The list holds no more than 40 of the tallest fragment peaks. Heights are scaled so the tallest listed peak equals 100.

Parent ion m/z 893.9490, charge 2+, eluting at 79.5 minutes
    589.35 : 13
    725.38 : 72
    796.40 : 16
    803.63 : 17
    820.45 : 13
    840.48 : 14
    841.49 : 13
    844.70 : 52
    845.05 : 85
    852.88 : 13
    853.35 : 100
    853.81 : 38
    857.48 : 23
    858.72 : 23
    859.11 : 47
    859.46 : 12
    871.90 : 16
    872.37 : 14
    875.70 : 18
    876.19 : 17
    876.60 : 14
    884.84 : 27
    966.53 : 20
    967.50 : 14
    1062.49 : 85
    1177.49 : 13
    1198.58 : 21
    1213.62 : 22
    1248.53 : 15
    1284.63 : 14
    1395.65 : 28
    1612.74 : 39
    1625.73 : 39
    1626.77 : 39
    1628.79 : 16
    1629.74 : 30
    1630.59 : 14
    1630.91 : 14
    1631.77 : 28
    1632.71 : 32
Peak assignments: y(5) 589.35, y(9) 1062.49, y(10) 1177.49, y(11) 1248.53, y(12) 1395.65, b(4) 725.38, b(5) 796.40, b(8) 1198.58, b(12) 1612.74, precursor-H2O 2+ 884.84
Best hit: (tmtpro)-SFADASWETVVDR, 0.99
Elemental formula: C73[13C]7H120N18[15N]2O26 | Species: Streptomyces formicae

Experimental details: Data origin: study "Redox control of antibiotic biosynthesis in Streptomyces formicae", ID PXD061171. Sample organism: Streptomyces formicae. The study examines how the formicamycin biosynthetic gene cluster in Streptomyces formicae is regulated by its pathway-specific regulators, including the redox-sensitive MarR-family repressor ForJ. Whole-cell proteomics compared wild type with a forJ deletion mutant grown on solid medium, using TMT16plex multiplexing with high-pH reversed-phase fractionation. Sample conditions: material: whole-cell biomass; medium: SFM agar; time: 5 days growth. Peptides were produced with trypsin as the protease. Mass spectrometer Orbitrap Eclipse, fragmentation CID. MS2 resolution: low (0.5 m/z tolerance).